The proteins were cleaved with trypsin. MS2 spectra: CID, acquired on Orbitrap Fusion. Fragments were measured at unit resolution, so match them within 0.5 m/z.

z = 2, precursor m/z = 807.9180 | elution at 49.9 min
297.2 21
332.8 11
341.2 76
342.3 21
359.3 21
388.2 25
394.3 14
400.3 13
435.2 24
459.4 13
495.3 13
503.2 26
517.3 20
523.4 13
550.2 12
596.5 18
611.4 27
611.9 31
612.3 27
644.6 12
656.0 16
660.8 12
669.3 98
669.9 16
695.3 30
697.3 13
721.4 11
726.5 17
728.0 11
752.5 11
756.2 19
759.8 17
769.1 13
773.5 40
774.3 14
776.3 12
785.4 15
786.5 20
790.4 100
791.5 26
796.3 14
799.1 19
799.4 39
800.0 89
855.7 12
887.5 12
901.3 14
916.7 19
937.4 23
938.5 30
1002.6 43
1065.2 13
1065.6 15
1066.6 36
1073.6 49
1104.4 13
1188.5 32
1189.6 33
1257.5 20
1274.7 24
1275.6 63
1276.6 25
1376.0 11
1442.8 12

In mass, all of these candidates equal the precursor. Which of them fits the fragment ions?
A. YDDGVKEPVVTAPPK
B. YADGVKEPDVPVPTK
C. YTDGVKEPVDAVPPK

Best fit: A
Series b and y, matched ions: 10 for A, 1 for B and 5 for C.

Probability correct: 99%
Ions assigned:
  669.3 y13^2
  341.2 y3
  611.4 y12^2
  1274.7 b12
  937.4 y9
  1257.5 b12-NH3
  799.1 parent-H2O^2
  1065.6 y10
  394.3 b3 or y4-H2O
  495.3 y5-H2O
  550.2 b5